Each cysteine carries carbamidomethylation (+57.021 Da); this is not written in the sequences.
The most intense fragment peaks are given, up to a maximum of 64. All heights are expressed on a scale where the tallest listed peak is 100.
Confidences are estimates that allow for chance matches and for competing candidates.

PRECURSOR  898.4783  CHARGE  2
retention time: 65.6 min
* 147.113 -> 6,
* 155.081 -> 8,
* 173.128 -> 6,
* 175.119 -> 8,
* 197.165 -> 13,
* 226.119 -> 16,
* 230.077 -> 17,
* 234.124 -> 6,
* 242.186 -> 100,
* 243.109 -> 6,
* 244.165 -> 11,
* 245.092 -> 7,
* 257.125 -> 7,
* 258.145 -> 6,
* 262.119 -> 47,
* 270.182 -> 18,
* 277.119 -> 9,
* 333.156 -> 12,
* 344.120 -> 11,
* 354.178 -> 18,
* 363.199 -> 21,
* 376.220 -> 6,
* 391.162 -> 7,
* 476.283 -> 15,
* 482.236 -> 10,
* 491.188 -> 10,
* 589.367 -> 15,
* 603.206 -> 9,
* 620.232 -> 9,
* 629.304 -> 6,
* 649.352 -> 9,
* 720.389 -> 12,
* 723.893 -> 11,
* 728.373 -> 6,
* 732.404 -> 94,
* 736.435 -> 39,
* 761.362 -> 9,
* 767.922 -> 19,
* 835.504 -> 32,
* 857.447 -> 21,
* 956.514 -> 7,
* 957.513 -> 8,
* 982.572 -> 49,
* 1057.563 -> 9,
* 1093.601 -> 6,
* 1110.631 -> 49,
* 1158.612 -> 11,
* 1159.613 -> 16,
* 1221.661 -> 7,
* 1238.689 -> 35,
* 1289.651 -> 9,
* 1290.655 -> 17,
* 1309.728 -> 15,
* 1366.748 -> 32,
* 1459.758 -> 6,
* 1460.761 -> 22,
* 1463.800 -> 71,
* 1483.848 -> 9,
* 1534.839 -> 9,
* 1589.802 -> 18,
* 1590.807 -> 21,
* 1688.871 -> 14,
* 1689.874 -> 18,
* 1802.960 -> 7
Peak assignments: 732.404 = y(13) 2+, 1463.800 = y(13), 1110.631 = y(9), 982.572 = y(8), 262.119 = b(2), 736.435 = y(6), 1238.689 = y(10), 835.504 = y(7), 1366.748 = y(12), 363.199 = y(3), 767.922 = y(14) 2+, 354.178 = int. PGAQ, 226.119 = int. APG, 589.367 = y(5), 1309.728 = y(11), 476.283 = y(4), 333.156 = b(3), 723.893 = y(13)-NH3 2+, 482.236 = int. PGAQQ, 1534.839 = y(14), 175.119 = y(1), 155.081 = int. PG, 245.092 = b(2)-NH3, 1221.661 = y(10)-NH3, 257.125 = int. QQ, 234.124 = a(2), 1093.601 = y(9)-NH3, 629.304 = int. PGAQQF
Peptide: FNAPGAQQFVFLLSTR (high)
Modified residues: none
Calculated monoisotopic mass: 1794.9417 Da
Explained intensity: 57%
Precursor neutral mass: 1794.942 Da
Order taken from the database: F1-N2, S14-T15

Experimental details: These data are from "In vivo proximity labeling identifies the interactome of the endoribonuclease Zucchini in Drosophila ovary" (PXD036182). The sample was prepared from Drosophila melanogaster. Conditions of this sample: material: ovary; genotype: transgenic Zucchini-TurboID; treatment: bait: Zucchini-TurboID; extract: streptavidin-enriched biotinylated peptides. Enzyme: trypsin. Acquired on Orbitrap Eclipse with HCD.